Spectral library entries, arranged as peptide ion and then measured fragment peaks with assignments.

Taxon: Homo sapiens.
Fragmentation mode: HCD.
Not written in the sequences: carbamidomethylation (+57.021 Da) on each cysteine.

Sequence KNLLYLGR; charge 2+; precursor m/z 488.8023
• 848.500 100 y7
• 734.462 63 y6
• 129.103 59
• 621.375 57 y5
• 508.289 47 y4
• 732.389 39
• 215.139 26
• 619.305 26
• 480.288 23 precursor-NH3(2+)
• 859.472 22
• 243.132 20
• 175.119 19 y1
• 239.089 17
• 226.119 16 b2-NH3
• 143.118 16 int. LG-CO
• 272.970 15
• 345.225 13 y3
• 200.139 13 int. NL-CO
• 861.437 11
• 804.413 9
• 171.113 9 int. LG
• 339.203 9 b3-NH3
• 862.421 9
• 831.469 8 y7-NH3
• 505.268 8
• 504.270 7
• 239.162 7
• 341.220 7 int. NLL
• 208.108 6
• 338.218 6 b3-H2O
• 228.134 6 int. NL
• 424.295 6
• 136.076 6 imm Y
• 232.141 5 y2
• 858.490 5
• 356.228 5 b3
• 187.108 5
• 120.081 5
• 748.408 5
• 147.113 5
• 209.092 5
• 403.233 3
• 294.181 3
• 503.265 3
• 197.165 2
• 464.962 2
• 621.284 2
• 245.114 2
• 249.162 2
• 130.086 2
• 441.318 2 a4
• 844.432 2
• 761.445 2
• 672.332 2
• 158.093 2 y1-NH3
• 215.117 2 y2-NH3
• 183.113 2
• 479.796 2 precursor-H2O(2+)
• 803.422 2
• 242.151 2
• 491.263 2 y4-NH3
• 381.714 2
• 744.448 2
• 469.314 2 b4
Confidence in the match: very strong, 99%

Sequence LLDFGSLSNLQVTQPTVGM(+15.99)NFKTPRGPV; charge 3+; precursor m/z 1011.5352
• 342.202 100 b3
• 199.180 96 a2
• 758.898 91 y14(2+)
• 1144.095 81 y21(2+)
• 525.316 55 y5
• 873.456 53 y16(2+)
• 227.175 50 b2
• 923.489 48 y17(2+) isotope
• 1272.669 45 y24(2+)
• 1190.594 43
• 1516.795 43 b14
• 987.015 42 y18(2+)
• 1100.580 37 y20(2+)
• 1043.558 35 y19(2+)
• 1200.647 32 y22(2+)
• 926.467 32
• 1244.650 31
• 922.982 29 y17(2+)
• 120.081 29 imm F
• 626.363 29 y6
• 961.984 28
• 633.323 27 b6
• 1247.120 26
• 1346.695 26
• 1403.716 22 y26(2+)
• 978.506 22 y18-NH3(2+)
• 726.900 21 y14-CH4SO(2+)
• 461.274 20
• 1210.155 20
• 1219.619 20 y11
• 1452.781 20
• 1113.075 20
• 807.099 20
• 615.312 20 b6-H2O
• 610.316 20 y11(2+)
• 1240.665 19 y24-CH4SO(2+)
• 502.227 18
• 1112.103 18 y21-CH4SO(2+)
• 1244.160 18 y23(2+)
• 1013.498 18
• 1007.259 18
• 1007.513 17
• 1060.558 17 b10
• 955.520 16 y18-CH4SO(2+) isotope
• 1140.074 16
• 814.409 16 y15-NH3(2+)
• 1018.524 16
• 947.491 16 b9
• 874.944 15
• 320.122 15 int. DFG
• 1209.669 15
• 1102.098 14
• 924.480 14
• 1155.621 14 y11-CH4SO
• 201.123 13 int. SL
• 746.411 13 b7
• 235.107 13
• 171.113 13
• 930.479 13
• 136.075 13
• 955.011 12 y18-CH4SO(2+)
• 1202.160 12
• 1245.628 12 b23-H2O(2+)
• 546.287 12 b5
Confidence in the match: very strong, 99%

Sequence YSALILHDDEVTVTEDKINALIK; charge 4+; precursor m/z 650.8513
• 136.076 100 imm Y
• 223.108 26 a2
• 147.113 12 y1
• 272.161 12 int. SAL
• 129.102 12 y1-H2O
• 178.086 11
• 1144.657 11 y10
• 233.092 11 b2-H2O
• 251.103 11 b2
• 304.129 9 b3-H2O
• 260.197 8 y2
• 558.360 8 y5
• 130.086 7 y1-NH3
• 1043.609 7 y9
• 299.172 6 int. INA
• 914.568 6 y8
• 994.484 6
• 173.129 6 int. VT-CO
• 671.443 5 y6
• 596.232 5
• 907.452 5
• 199.181 5 int. LI-CO
• 610.246 5
• 251.150 4 int. LH
• 1344.773 4 y12
• 799.541 4 y7
• 385.244 4 int. SALI
• 157.134 4 int. AL-CO
• 885.467 4
• 185.129 4 int. AL
• 971.000 4 y17(2+) isotope
• 1176.587 4
• 1243.721 4 y11
• 201.124 4 int. VT
• 1093.553 4
• 298.212 3 int. ALI
• 481.204 3 int. LHDD
• 147.044 3
• 497.163 3 int. HDDE
• 253.093 3 int. HD
• 1023.516 3
• 572.830 3 y10(2+)
• 1089.562 3
• 970.495 3 y17(2+)
• 373.282 3 y3
• 723.333 3
• 655.378 3
• 700.381 3
• 284.162 2
• 389.184 2
• 901.979 2 y16(2+)
• 792.361 2
• 227.176 2 int. LI
• 357.251 2
• 822.403 2
• 709.317 2
• 412.257 2 int. INAL
• 909.439 2
• 457.790 2 y8(2+)
• 226.119 2
• 1006.522 2
• 227.140 2
• 366.178 2 int. LHD
• 540.352 2
Confidence in the match: very strong, 99%